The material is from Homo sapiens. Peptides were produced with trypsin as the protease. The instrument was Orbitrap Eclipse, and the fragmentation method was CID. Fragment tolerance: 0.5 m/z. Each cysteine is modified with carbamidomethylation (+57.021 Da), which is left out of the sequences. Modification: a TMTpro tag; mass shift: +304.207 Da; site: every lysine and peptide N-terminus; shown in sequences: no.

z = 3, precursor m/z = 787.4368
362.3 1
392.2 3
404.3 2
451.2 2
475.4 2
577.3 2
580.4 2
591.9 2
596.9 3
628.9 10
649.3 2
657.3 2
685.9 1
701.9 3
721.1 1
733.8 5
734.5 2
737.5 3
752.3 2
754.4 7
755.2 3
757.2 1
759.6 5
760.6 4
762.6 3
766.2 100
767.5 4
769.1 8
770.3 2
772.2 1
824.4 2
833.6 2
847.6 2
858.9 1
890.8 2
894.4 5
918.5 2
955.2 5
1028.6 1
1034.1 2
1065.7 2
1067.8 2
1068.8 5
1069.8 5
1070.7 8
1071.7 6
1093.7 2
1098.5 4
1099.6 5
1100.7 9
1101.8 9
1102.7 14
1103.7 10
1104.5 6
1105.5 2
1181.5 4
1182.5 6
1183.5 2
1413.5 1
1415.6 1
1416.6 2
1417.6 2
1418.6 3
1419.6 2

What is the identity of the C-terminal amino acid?
Lysine, i.e. K.

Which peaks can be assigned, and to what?
451.2 is y1; 628.9 is b6 2+; 733.8 is b8 2+; 762.6 is b9 2+; 766.2 is y4; 769.1 is y9 2+; 824.4 is b5; 894.4 is y6; 955.2 is y13 2+

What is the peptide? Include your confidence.
  M[Oxidation]GGEEKPIGAGEEK (99%)

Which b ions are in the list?
b5, b6, b8 and b9.